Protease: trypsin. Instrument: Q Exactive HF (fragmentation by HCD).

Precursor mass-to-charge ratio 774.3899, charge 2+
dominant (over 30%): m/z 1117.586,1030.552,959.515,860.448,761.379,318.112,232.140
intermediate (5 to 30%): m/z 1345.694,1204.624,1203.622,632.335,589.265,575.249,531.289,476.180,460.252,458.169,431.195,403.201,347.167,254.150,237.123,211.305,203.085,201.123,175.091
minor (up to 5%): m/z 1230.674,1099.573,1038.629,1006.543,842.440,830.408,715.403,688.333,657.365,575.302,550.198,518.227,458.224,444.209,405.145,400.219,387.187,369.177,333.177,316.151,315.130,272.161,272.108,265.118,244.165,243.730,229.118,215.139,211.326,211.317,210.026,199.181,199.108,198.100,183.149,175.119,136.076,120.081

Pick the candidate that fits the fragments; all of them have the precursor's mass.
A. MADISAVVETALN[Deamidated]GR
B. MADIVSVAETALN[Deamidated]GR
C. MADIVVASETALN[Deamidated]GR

(A)

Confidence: confident, 99%
Labelled peaks: a2 175.091, y1 175.119, int. IS 201.123, b2 203.085, int. DI 229.118, y2 232.140, int. ISA-H2O 254.150, int. ISA 272.161, int. DIS 316.151, b3 318.112, y3 347.167, int. ADIS 387.187, a4 403.201, b4 431.195, y4 460.252, b5 518.227, y5 531.289, b6 589.265, y6 632.335, b7 688.333, y7 761.379, y8-H2O 842.440, y8 860.448, y9 959.515, y10 1030.552, y11-H2O 1099.573, y11 1117.586, y12 1230.674, y13 1345.694